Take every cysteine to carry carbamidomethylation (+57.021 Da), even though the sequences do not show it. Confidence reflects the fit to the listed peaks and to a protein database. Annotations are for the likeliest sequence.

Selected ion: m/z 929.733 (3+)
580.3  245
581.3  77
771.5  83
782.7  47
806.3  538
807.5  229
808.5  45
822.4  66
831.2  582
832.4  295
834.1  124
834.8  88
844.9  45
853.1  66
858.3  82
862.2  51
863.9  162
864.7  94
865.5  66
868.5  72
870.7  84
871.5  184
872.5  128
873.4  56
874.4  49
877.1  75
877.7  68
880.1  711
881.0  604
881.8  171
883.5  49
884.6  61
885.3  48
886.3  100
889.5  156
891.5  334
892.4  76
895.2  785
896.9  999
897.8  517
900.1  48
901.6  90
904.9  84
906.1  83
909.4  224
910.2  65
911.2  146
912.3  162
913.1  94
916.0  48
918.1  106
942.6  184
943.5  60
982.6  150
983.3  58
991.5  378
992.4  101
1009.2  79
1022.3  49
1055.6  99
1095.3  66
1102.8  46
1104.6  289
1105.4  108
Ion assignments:
580.3	y(6)
806.3	y(8) +PE
771.5	b(7)
868.5	b(8) +P
991.5	b(19)^2+
1104.6	b(21)^2+ +PE
918.1	b(18)-18^2+
942.6	b(19)-98^2+
982.6	b(19)-18^2+
1055.6	b(21)-98^2+
581.3	y(6) iso1
807.5	y(8) iso1
Candidate sequences:
#1 SAEPTREPGAEAESGS(+79.97)ESEPEPGPGPR	very weak
#2 SAEPTREPGAEAES(+79.97)GSESEPEPGPGPR	very weak
#3 S(+79.97)AEPTREPGAEAESGSESEPEPGPGPR	very weak
#4 SAEPTREPGAEAESGSES(+79.97)EPEPGPGPR	very weak
These differ only in where the modification sits.
Organism: Mus musculus

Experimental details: The sample material stems from Mus musculus. The sample: material: hippocampus; time: 9 months of age; extract: TiO2-enriched phosphopeptides. Proteins were subjected to digestion with trypsin. Fragment spectra were generated by CID and measured on LTQ Orbitrap Elite. The fragment scans are low resolution (about ±0.5 m/z).